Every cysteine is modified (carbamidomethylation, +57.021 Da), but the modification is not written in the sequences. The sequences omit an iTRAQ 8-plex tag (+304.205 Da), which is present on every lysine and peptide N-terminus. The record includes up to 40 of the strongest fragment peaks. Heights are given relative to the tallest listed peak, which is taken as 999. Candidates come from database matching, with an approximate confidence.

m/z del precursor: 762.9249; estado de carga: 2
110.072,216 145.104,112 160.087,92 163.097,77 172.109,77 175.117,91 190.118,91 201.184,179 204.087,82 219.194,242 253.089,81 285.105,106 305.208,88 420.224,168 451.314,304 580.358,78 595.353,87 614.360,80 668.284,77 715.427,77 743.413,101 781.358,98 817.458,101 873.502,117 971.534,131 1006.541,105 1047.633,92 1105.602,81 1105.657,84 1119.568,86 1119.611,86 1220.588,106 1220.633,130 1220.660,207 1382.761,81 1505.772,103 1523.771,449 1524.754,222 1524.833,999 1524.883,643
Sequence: TLASISLDSSAR (0.90)
Share of listed intensity explained: 7%
Bonds covered: 3 of 11
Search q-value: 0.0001
Species: Arachis hypogaea
Fragment matches: y1 = 175.117 | y4 = 420.224 | y11 = 1119.611 | b8 = 1105.657

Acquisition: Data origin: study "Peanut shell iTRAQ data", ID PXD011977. Biological source: Arachis hypogaea. Sample details: run type: fraction series; material: shell; extract: high-pH reversed-phase peptide fraction; itraq channels: mixed treatment conditions. Protein digestion was performed with trypsin. MS instrument: TripleTOF 5600.